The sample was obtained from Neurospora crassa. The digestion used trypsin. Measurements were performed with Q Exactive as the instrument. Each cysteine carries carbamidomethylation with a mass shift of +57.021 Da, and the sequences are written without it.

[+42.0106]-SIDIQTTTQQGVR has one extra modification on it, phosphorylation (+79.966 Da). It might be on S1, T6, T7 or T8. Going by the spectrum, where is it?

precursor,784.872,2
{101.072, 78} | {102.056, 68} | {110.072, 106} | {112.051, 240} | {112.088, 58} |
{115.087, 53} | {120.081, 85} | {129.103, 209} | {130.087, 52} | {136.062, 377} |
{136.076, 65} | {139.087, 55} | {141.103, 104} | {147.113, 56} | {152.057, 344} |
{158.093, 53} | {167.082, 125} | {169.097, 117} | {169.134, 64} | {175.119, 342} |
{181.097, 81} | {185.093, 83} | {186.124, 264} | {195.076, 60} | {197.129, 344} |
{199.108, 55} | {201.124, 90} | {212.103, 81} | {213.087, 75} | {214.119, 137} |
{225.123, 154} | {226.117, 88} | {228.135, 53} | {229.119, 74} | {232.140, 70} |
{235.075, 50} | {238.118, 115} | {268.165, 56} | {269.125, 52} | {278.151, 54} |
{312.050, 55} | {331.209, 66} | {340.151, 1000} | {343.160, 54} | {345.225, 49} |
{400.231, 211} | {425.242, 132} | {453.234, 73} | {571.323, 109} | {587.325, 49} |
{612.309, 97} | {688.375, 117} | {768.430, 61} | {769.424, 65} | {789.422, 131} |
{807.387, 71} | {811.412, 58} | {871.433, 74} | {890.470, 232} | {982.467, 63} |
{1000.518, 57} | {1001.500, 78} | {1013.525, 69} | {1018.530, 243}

Assigned site S1: [+42.0106]-S[+79.9663]IDIQTTTQQGVR. Compatible with y8 at 890.470 and y9 at 1018.530: S1. Not compatible: T6. Compatible with y7 at 789.422, y8 at 890.470 and y9 at 1018.530: S1. Not compatible: T7. Ion(s) y7 at 789.422, y8 at 890.470 and y9 at 1018.530: match for S1, no match for T8.

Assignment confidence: very high
Fragment annotation:
  175.119 y1
  331.209 y3
  587.325 y5
  688.375 y6
  789.422 y7
  890.470 y8
  1018.530 y9
  158.093 y1-NH3
  1000.518 y9-H2O
  1001.500 y9-NH3
  225.123 b2-H3PO4
  340.151 b3-H3PO4
  453.234 b4-H3PO4
  101.072 immonium Q
  112.088 immonium R-NH3